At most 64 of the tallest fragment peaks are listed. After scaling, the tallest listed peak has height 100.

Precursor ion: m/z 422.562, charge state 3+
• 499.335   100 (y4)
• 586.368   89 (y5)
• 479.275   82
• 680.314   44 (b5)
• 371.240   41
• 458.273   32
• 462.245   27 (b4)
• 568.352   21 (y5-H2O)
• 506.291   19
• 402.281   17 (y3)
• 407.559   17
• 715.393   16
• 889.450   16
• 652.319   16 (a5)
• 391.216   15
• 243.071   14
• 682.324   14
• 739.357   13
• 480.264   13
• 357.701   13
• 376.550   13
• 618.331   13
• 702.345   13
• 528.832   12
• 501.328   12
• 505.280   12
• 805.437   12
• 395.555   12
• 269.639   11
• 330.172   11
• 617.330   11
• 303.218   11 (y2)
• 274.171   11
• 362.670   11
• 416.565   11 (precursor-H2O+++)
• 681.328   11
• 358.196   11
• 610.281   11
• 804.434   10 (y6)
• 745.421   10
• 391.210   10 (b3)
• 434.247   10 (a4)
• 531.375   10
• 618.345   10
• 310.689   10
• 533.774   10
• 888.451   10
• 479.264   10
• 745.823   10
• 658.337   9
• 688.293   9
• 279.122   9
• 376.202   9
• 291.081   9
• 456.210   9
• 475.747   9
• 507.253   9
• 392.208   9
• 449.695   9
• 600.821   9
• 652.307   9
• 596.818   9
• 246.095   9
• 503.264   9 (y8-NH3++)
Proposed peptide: RSFAW[Dioxidation]SPVRK
Conf.: very likely, 90%
Modifications: dioxidation on W5 | Elemental formula: C57H88N18O15 | Monoisotopic mass: 1264.6677 Da | Bond coverage: 6 of 9 | Source protein: Archaeal histone A (NEF87_000915, A0ABY6HML1) | Residues whose order the peaks leave open: R1-F3, R9-K10

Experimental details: Sample organism: Candidatus Lokiarchaeum ossiferum. Proteins were subjected to digestion with trypsin. Which instrument? timsTOF HT.